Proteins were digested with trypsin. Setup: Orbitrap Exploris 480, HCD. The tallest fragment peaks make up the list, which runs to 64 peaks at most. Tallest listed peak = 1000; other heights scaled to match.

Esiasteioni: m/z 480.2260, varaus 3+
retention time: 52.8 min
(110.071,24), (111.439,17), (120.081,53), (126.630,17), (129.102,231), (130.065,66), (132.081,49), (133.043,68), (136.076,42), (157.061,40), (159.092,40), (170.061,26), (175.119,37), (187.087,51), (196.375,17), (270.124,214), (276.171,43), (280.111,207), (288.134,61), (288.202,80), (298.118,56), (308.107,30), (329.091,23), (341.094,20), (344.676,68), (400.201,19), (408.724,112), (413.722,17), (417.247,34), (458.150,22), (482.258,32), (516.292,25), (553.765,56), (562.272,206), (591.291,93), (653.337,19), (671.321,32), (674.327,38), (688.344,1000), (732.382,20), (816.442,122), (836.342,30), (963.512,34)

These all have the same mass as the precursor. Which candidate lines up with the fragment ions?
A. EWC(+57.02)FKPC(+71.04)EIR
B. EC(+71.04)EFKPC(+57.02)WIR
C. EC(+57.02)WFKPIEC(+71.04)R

A fits best. b and y ions matched to peaks: 11 for A, 2 for B and 8 for C.

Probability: 0.90
Ions assigned:
imm F: 120.081
imm C(cam): 133.043
imm W: 159.092
y1: 175.119
int. FK: 276.171
int. C(+57.02)F-CO: 280.111
a2: 288.134
y2: 288.202
b2-H2O: 298.118
int. C(+57.02)F: 308.107
y5^2+: 344.676
int. KPC(+71.04): 400.201
y6^2+: 408.724
y3: 417.247
b3-H2O: 458.150
y7^2+: 482.258
y8-NH3^2+: 553.765
y8^2+: 562.272
y4: 591.291
y5-NH3: 671.321
y5: 688.344
y6: 816.442
y7: 963.512